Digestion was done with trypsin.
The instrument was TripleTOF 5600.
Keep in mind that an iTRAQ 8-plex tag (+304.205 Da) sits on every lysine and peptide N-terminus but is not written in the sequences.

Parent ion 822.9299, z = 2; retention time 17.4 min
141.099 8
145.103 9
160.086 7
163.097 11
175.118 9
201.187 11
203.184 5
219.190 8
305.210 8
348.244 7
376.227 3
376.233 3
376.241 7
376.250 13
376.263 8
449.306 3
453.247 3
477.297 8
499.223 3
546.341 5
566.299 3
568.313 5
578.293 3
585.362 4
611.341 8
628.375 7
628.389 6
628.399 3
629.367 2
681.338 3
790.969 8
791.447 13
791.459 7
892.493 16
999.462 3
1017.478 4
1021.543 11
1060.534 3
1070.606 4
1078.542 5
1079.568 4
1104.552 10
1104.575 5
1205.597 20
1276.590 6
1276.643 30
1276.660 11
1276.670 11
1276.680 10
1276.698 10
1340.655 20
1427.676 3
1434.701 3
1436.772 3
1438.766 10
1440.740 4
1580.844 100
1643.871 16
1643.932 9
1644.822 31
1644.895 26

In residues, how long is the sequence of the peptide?
Residue count: 12.

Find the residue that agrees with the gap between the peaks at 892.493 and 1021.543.
The gap equals 129.050 and corresponds to glutamate (E), which has a residue mass of 129.043.

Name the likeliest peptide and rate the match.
{"ATM[+15.9949]ETYPGLVSR": "99%"}

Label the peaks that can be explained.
{"175.118": "y1", "305.210": "cleaved tag", "376.250": "b1", "449.306": "a2", "477.297": "b2", "611.341": "y6-NH3", "628.375": "y6", "791.447": "y7", "892.493": "y8", "999.462": "b6-H2O", "1017.478": "b6", "1021.543": "y9", "1104.575": "y10-CH4SO"}

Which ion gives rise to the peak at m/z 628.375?
m/z 628.375: y6, the last 6 residues (PGLVSR), charge 1+.

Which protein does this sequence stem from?
Fe-S cluster assembly protein SufB (TEU_09695, A0A097QVT6), residues 366 to 377.